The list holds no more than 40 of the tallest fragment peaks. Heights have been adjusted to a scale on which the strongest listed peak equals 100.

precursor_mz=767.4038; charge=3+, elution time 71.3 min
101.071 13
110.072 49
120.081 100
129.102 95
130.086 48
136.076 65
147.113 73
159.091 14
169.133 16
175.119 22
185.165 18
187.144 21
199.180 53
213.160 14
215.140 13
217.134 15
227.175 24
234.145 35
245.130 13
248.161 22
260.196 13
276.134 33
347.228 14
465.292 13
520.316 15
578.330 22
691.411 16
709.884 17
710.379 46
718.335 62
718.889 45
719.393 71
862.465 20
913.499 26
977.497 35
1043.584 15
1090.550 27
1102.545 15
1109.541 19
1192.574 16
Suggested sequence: LLDHVLIEMGYGLKPSGQDSK, 90%
Modified residues: none
Calculated monoisotopic mass: 2299.1882 Da
Error: +0.6 ppm
Measured neutral mass: 2299.190 Da
Labelled peaks: Q immonium = 101.07, H immonium = 110.07, y(1)-H2O = 129.10, y(1)-NH3 = 130.09, Y immonium = 136.08, y(1) = 147.11, a(2) = 199.18, b(2) = 227.18, y(2) = 234.15, b(5) = 578.33, b(6) = 691.41, y(7) = 718.34, b(13)-H2O^2 = 718.89, b(13)-H2O^2 isotope = 719.39

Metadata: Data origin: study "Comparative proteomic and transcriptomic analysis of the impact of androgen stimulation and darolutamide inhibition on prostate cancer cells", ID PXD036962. Sample species: Homo sapiens. Conditions of this sample: strain: VCaP; material: prostate cancer cell line. Protein cleavage by trypsin. The fragmentation method was HCD, and the measurements were made on Q Exactive Plus.